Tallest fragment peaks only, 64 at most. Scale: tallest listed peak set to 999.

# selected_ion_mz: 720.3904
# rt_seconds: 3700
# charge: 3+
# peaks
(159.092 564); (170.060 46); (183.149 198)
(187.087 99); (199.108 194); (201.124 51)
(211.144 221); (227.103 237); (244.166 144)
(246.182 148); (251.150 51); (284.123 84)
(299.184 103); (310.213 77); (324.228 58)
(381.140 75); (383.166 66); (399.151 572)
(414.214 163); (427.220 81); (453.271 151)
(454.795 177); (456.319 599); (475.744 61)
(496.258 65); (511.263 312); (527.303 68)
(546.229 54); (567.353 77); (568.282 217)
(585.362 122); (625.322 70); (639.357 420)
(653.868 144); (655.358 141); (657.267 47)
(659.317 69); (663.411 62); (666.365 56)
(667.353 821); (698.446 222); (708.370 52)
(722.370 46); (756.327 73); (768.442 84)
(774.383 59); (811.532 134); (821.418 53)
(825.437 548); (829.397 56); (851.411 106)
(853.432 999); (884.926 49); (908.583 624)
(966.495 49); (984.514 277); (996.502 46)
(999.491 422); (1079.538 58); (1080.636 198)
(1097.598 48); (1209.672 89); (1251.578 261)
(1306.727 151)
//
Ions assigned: b8 853.43; b7 667.35; y8 908.58; y4 456.32; internal-PEGD 399.15; W immonium 159.09; a8 825.44; a7 639.36; b5 511.26; b12 1251.58; internal-PE 227.10; y6 698.45; internal-PL 211.14; b6 568.28; internal-PL-CO 183.15; y10 1080.64; internal-PE-CO 199.11; y8²⁺ 454.80; y12 1306.73; internal-PLLE 453.27; y2 246.18; y12²⁺ 653.87; y7 811.53; y5 585.36; b3 299.18; y11 1209.67; internal-PEG 284.12; b8²⁺ 427.22; y5-H2O 567.35; internal-PIV 310.21; internal-PLLEPI 663.41; b9²⁺ 475.74; internal-PLL 324.23; b10 1079.54
Leading candidate: AARPDGVWPEGDPLLEPIVK 99%
Bond coverage: 13 of 19; Precursor neutral mass: 2158.149 Da; Residues the ladder does not order: A1-R3, P4-D5, G11-D12, P17-I18, V19-K20
Probably co-isolated: YIHLQLTDIQYSASHIPQSEQWPK, 4+, precursor 721.37. Ions: y2 244.17; b3 414.21; b4 527.30; b5 655.36; b6 768.44; y6 774.38; b8 984.51; y8 999.49; b9 1097.60

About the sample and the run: The runs appear to be proteomic (1 µg total) injections of what may be sand samples, possibly extracted with acetic acid. They fall into two groups (e1 and e2) with three runs each. Protein digestion was performed with trypsin. Method used for fragmentation: HCD.